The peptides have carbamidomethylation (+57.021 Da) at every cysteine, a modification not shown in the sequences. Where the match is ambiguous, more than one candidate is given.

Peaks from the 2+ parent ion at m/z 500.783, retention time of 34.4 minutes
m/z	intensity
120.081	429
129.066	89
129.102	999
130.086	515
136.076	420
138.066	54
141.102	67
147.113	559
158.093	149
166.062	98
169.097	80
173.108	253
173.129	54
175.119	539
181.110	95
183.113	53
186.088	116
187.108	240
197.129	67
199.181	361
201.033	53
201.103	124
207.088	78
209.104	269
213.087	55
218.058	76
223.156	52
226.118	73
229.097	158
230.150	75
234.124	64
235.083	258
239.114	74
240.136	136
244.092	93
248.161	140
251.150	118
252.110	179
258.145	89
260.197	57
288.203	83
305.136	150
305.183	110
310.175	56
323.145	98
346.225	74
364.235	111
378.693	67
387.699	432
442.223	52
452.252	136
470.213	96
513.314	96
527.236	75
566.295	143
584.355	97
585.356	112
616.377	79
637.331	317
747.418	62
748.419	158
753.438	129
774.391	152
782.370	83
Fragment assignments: y1 at 147.113; y2 at 248.161; y3 at 305.183; y4 at 452.252; y5 at 566.295; y6 at 637.331; y7 at 774.391; y7++ at 387.699; b3 at 364.235; y1-H2O at 129.102; y1-NH3 at 130.086; y2-H2O at 230.150; y7-H2O++ at 378.693; b3-H2O at 346.225; a2 at 199.181; HAN internal at 323.145; HANF internal at 470.213; immonium F at 120.081
Peptide: LIHANFGTK (very strong, 99%)
Modifications: none
Theoretical neutral mass: 999.5502 Da
Intensity explained: 46%
Precursor neutral mass: 999.551 Da
Order not shown by the fragments: none

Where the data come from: The peptides result from digestion with trypsin. MS/MS on Q Exactive, fragmentation by HCD.